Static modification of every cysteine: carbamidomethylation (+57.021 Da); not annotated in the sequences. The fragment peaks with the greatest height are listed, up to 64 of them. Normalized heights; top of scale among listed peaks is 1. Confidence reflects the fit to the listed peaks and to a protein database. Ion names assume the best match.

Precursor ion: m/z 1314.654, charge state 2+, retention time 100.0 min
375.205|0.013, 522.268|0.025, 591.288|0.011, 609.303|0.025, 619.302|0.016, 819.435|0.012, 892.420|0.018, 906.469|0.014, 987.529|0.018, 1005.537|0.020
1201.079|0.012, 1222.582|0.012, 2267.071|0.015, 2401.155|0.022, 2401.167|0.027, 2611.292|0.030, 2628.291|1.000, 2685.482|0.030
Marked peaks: 619.302 (y7); 892.420 (y9 +CL); 2401.167 (y23); 1201.079 (y23²⁺); 375.205 (b3 +NIF); 522.268 (b4 +F); 609.303 (b5 +S); 819.435 (b7 +PL); 906.469 (b8 +S); 1005.537 (b9 +V); 591.288 (b5-H2O); 987.529 (b9-H2O); 2628.291 (prec)
Peptide: NIFFSPLSVSMALSELCLGAGGETK
Match probability: 90%
Other contenders: n/a
Chemical formula: C116H186N28O37S2 | Monoisotopic mass: 2627.2975 Da | Share of listed intensity explained: 92% | Bond coverage: 9 of 24 | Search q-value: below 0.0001 | Stretches of unproven order: N1-I2, P6-L7, S10-L16, C17-L18, G19-K25

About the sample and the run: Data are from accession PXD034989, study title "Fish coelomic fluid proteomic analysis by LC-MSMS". Digestion: trypsin. Mass spectrometer: timsTOF Pro.